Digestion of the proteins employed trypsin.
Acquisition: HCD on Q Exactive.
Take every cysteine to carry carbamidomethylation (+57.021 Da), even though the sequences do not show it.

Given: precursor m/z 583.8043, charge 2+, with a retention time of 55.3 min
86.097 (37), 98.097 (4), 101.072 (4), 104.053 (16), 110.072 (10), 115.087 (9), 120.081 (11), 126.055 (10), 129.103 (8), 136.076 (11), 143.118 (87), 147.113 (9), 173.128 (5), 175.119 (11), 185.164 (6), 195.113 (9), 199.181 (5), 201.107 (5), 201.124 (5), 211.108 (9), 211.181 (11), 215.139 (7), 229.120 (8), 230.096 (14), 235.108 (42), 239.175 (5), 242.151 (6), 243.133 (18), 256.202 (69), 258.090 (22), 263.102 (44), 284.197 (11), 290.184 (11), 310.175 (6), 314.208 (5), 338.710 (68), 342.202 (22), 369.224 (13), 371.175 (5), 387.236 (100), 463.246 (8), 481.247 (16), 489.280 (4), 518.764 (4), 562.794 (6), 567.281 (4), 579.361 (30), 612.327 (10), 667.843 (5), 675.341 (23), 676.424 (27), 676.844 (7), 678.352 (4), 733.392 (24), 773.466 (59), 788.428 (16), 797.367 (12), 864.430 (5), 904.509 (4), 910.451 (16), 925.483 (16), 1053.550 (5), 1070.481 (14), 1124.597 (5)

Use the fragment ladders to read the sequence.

Precursor m/z = 583.8043, charge = 2+, neutral mass = 1165.594 Da.

In the y series, reading runs from the C-terminus and begins at water plus a proton (19.018):
y1 175.119: +156.101 = R
y3 369.224: +194.105 = tentatively P + P
y5 579.361: +210.137 = a gap that fits L/I + P (order open)
y7 773.466: +194.105 = tentatively P + P
y8 904.509: +131.043 = M
Remaining mass between the last y ion and MH+: 262.09 = a gap that fits D + F, or M + M (order open)

Partial sequence: (262.09 Da)M(194.105 Da)(210.137 Da)(194.105 Da)R.

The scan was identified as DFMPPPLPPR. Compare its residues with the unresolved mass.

262.09 Da is DF, whose residues add up to 262.095.
194.105 Da is PP, whose residues add up to 194.106.
210.137 Da is PL, whose residues add up to 210.137.
194.105 Da is PP, whose residues add up to 194.106.
Calculated mass 1165.595 Da; observed 1165.594 Da.

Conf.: 0.99
Identified fragments: 387.236 -> y7++, 338.710 -> y6++, 773.466 -> y7, 263.102 -> b2, 235.108 -> a2, 86.097 -> immonium L/I, 579.361 -> y5, 104.053 -> immonium M, 369.224 -> y3, 290.184 -> y5++, 120.081 -> immonium F, 175.119 -> y1, 195.113 -> internal-PP, 904.509 -> y8